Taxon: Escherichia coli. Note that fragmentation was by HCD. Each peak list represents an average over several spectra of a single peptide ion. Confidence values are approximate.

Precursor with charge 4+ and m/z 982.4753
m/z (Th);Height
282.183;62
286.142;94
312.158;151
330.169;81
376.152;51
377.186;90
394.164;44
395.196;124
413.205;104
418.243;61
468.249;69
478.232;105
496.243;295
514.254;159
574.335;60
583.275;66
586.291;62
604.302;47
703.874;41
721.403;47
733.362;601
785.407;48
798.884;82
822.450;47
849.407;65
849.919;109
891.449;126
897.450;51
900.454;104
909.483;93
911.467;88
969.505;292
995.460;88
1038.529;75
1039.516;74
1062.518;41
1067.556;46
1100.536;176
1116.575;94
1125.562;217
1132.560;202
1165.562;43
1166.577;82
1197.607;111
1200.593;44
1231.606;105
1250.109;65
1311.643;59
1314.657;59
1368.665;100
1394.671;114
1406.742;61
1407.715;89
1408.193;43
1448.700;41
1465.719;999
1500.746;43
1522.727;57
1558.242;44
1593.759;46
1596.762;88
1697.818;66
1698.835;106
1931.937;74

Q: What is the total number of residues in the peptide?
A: The peptide has 35 residues.

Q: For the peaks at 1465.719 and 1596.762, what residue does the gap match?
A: The gap amounts to 131.043; the matching residue is methionine (M) at residue mass 131.040.

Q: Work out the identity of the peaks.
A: 418.243: y3 +KDR | 574.335: y5 +GV | 721.403: y6 +F | 822.450: y7 +T | 909.483: y8 +S | 1038.529: y9 +E | 1125.562: y10 +S | 1311.643: y11 +W | 1368.665: y12 +G | 1465.719: y13 +P | 733.362: y13++ | 1596.762: y14 +M | 798.884: y14++ | 1697.818: y15 +T | 849.407: y15++ | 995.460: y17++ +YE | 1100.536: y19++ +PI | 1250.109: y22++ +GLE | 1062.518: y28+++ | 1132.560: y30+++ +PL | 330.169: b3 +EVT | 969.505: b18++ | 1231.606: b22++ | 1448.700: y13-NH3 | 312.158: b3-H2O | 413.205: b4-H2O | 514.254: b5-H2O | 282.183: internal PLA | 376.152: internal YET-H2O | 394.164: internal YET | 468.249: internal PLAAD | 583.275: internal PLAADD | 604.302: internal PIYET | 849.919: y15++ isotope | 1039.516: y9 isotope | 1698.835: y15 isotope

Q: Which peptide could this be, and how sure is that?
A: {"EVTTTPLAADDWKGLEPIYETMPGWSESTFGVKDR": "99%"}

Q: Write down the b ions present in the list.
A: b3, b18 and b22.

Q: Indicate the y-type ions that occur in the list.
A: y3, y5, y6, y7, y8, y9, y10, y11, y12, y13, y14, y15, y17, y19, y22, y28 and y30.

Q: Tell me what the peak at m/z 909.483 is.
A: m/z 909.483 is due to y8, that is, the last 8 residues (STFGVKDR), charge 1+.